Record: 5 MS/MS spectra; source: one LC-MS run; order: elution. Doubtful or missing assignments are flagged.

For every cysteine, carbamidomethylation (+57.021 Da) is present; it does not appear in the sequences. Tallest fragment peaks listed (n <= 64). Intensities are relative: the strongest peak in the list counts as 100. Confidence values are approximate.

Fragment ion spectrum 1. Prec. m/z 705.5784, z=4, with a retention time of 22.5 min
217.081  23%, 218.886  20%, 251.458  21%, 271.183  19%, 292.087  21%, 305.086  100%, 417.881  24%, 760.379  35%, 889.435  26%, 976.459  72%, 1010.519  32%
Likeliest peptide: TPAN[Deamidated]GKKEEDQNASEELSEEDQQLK isolated at M+1 (confidence 45%); alternatively TPANGKKEEDQN[Deamidated]ASEELSEEDQQLK isolated at M+1 (confidence 10%)
Measured neutral mass: 2818.284 Da (M+1 peak)
Annotation, assuming the first:
217.081  23% ?, 218.886  20% ?, 251.458  21% ?, 271.183  19% ?, 292.087  21% ?, 305.086  100% ?, 417.881  24% ?, 760.379  35% y6, 889.435  26% y7, 976.459  72% y8, 1010.519  32% ?

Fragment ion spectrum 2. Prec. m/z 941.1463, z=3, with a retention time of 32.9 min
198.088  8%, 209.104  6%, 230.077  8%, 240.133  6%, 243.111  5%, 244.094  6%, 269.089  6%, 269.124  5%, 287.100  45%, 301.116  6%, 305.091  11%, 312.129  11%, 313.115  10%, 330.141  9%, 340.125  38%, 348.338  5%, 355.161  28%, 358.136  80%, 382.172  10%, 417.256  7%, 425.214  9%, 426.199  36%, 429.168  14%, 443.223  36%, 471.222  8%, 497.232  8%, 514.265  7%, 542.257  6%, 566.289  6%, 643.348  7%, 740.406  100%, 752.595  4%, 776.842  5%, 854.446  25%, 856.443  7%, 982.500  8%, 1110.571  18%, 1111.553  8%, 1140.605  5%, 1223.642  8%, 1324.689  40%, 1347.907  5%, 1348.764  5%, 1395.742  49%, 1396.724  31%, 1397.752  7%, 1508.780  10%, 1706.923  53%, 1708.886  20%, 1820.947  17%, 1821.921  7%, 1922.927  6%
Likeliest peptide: GGGDAIAGGATATNPTIATLQQNPPENKR isolated at M+1 (confidence 90%); alternatively GGGDAIAGGATATN[Deamidated]PTIATLQQNPPENKR (confidence 10%)
Either deamidation, or the instrument picked a heavier isotope.
Mods: none
Calculated monoisotopic mass: 2819.4162 Da
Backbone bonds with an ion: 15 of 28
Measured neutral mass: 2820.417 Da (M+1 peak)
Annotation, assuming the first:
198.088  8% ?, 209.104  6% ?, 230.077  8% internal GGD, 240.133  6% ?, 243.111  5% ?, 244.094  6% internal EN, 269.089  6% b4-18, 269.124  5% ?, 287.100  45% b4, 301.116  6% internal GGDA, 305.091  11% ?, 312.129  11% ?, 313.115  10% ?, 330.141  9% a5, 340.125  38% b5-18, 348.338  5% ?, 355.161  28% ?, 358.136  80% b5, 382.172  10% ?, 417.256  7% y3, 425.214  9% ?, 426.199  36% ?, 429.168  14% ?, 443.223  36% a6, 471.222  8% b6, 497.232  8% ?, 514.265  7% a7, 542.257  6% b7, 566.289  6% internal PPENK, 643.348  7% y5, 740.406  100% y6, 752.595  4% ?, 776.842  5% ?, 854.446  25% y7, 856.443  7% ?, 982.500  8% y8, 1110.571  18% y9, 1111.553  8% ?, 1140.605  5% ?, 1223.642  8% y10, 1324.689  40% y11, 1347.907  5% ?, 1348.764  5% ?, 1395.742  49% y12, 1396.724  31% ?, 1397.752  7% ?, 1508.780  10% ?, 1706.923  53% y15, 1708.886  20% ?, 1820.947  17% y16, 1821.921  7% b21-17, 1922.927  6% ?

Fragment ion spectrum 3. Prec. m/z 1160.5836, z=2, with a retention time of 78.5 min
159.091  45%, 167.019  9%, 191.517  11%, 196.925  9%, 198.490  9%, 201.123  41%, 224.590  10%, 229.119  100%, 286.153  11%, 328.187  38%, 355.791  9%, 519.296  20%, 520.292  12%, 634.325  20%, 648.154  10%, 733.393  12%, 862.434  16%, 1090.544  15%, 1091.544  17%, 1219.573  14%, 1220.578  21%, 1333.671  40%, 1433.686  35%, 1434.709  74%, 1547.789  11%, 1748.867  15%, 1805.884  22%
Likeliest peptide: VEVWGSN[Deamidated]LTLEDLEVDCLVK isolated at M+1 (confidence 90%)
Mods: deamidation on N7
Calculated monoisotopic mass: 2318.1352 Da
Backbone bonds with an ion: 9 of 19
Measured neutral mass: 2319.153 Da (M+1 peak)
Annotation:
159.091  45% immonium W, 167.019  9% ?, 191.517  11% ?, 196.925  9% ?, 198.490  9% ?, 201.123  41% a2, 224.590  10% ?, 229.119  100% b2, 286.153  11% internal VW, 328.187  38% b3, 355.791  9% ?, 519.296  20% y4, 520.292  12% ?, 634.325  20% y5, 648.154  10% ?, 733.393  12% y6, 862.434  16% y7, 1090.544  15% y9, 1091.544  17% y9 iso1, 1219.573  14% ?, 1220.578  21% ?, 1333.671  40% ?, 1433.686  35% ?, 1434.709  74% ?, 1547.789  11% ?, 1748.867  15% y15, 1805.884  22% y16

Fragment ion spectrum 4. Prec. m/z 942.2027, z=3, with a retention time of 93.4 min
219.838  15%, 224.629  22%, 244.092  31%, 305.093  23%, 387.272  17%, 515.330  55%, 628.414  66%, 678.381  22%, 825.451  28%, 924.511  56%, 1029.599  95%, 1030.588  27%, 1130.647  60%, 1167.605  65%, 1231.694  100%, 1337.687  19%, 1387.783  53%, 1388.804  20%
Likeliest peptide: GVPPGAILEFVNELGVTTSNSIIQIVR isolated at M+1 (confidence 85%)
Mods: none
Calculated monoisotopic mass: 2822.5542 Da
Backbone bonds with an ion: 7 of 26
Measured neutral mass: 2823.586 Da (M+1 peak)
Annotation:
219.838  15% ?, 224.629  22% ?, 244.092  31% internal NE, 305.093  23% ?, 387.272  17% y3, 515.330  55% y4, 628.414  66% y5, 678.381  22% ?, 825.451  28% ?, 924.511  56% ?, 1029.599  95% y9, 1030.588  27% ?, 1130.647  60% y10, 1167.605  65% ?, 1231.694  100% y11, 1337.687  19% ?, 1387.783  53% y13, 1388.804  20% ?

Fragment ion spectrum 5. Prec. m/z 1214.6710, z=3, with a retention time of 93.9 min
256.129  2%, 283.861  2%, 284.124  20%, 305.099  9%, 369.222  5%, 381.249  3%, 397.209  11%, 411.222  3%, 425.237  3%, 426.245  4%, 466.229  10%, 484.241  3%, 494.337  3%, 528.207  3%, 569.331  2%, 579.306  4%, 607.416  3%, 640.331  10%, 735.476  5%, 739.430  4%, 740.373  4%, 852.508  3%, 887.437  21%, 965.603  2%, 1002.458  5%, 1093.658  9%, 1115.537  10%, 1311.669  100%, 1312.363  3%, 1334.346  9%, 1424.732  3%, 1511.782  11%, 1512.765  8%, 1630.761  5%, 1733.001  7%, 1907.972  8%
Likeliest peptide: STGLPLGLLLQPLAETQPGELSIPVLDFGEQGPPR isolated at M+2 (confidence 90%)
Mods: none
Calculated monoisotopic mass: 3638.9560 Da
Backbone bonds with an ion: 15 of 34
Measured neutral mass: 3640.991 Da (M+2 peak)
Annotation:
256.129  2% ?, 283.861  2% ?, 284.124  20% internal PGE, 305.099  9% ?, 369.222  5% y3, 381.249  3% internal GLPL, 397.209  11% internal PGEL, 411.222  3% internal PLAE, 425.237  3% internal PVLD, 426.245  4% y4, 466.229  10% ?, 484.241  3% internal PGELS, 494.337  3% ?, 528.207  3% ?, 569.331  2% b6, 579.306  4% ?, 607.416  3% internal PLGLLL, 640.331  10% internal PLAETQ, 735.476  5% ?, 739.430  4% b8, 740.373  4% y7, 852.508  3% b9, 887.437  21% y8, 965.603  2% b10, 1002.458  5% y9, 1093.658  9% b11, 1115.537  10% y10, 1311.669  100% y12, 1312.363  3% ?, 1334.346  9% ?, 1424.732  3% y13, 1511.782  11% y14, 1512.765  8% ?, 1630.761  5% ?, 1733.001  7% b17, 1907.972  8% y18

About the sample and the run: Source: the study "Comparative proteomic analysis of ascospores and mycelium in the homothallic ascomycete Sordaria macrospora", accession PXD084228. Sample organism: Sordaria macrospora. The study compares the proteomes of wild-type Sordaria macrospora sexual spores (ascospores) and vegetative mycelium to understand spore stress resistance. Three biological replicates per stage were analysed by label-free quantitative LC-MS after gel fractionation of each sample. The sample: genotype: wild type; medium: SWG medium. Peptides were generated by digestion with trypsin. Acquired on Q Exactive HF with HCD.